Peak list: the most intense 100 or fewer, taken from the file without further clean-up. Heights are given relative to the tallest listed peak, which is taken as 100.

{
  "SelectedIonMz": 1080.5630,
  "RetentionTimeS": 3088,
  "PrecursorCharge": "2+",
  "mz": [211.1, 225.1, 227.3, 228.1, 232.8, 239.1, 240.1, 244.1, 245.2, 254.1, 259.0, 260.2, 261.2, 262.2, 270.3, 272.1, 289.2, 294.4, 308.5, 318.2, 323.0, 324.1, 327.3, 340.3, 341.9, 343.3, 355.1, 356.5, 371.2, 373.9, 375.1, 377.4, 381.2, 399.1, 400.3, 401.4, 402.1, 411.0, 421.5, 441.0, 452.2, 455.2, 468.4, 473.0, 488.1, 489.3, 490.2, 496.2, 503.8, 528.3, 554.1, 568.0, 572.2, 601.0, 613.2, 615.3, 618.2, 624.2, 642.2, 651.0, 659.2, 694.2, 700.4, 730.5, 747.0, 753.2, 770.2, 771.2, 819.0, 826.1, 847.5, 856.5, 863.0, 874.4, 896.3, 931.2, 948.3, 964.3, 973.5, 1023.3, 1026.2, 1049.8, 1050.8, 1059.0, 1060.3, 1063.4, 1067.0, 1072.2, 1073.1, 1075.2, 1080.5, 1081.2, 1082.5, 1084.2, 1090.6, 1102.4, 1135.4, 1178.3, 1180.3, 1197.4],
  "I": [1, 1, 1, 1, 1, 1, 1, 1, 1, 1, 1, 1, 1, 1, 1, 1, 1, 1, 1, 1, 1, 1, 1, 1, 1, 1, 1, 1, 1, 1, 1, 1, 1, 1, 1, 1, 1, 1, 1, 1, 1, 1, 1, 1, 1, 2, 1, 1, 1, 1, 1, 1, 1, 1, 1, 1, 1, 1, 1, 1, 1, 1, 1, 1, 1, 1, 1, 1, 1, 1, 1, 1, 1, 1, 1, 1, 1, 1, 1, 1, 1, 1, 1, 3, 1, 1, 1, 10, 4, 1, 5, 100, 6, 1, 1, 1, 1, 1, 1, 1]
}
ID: RIEEIETTVQTIEENISR (99%)
Calculated mass: 2159.1070 Da
Precursor error: +2.1 ppm
Bonds covered: 7 of 17
Protein match: Putative ATP-binding protein YdiF (ydiF, O05519)
Protein's organism: Bacillus subtilis
Order taken from the database: R1-E3, I5-E6, T7-E13, S17-R18
Interpreted peaks:
489.3,y4
618.2,y5
399.1,b3
770.2,b6
375.1,y3
490.2,y4 M+1
624.2,b5-NH3
371.2,a3
262.2,y2
771.2,b6 M+1
528.3,b4
244.1,y2-H2O
381.2,b3-H2O
613.2,a5

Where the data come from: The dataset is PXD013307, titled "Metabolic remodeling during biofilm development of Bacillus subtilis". Source species: Bacillus subtilis subsp. subtilis NCIB 3610 = ATCC 6051 = DSM 10. Sample details: strain: NCIB 3610; material: pellicle biofilm cells; time: 32 h. The proteins were cleaved with trypsin. Method used for fragmentation: HCD. Fragment masses are of low resolution, good to about 0.5 m/z.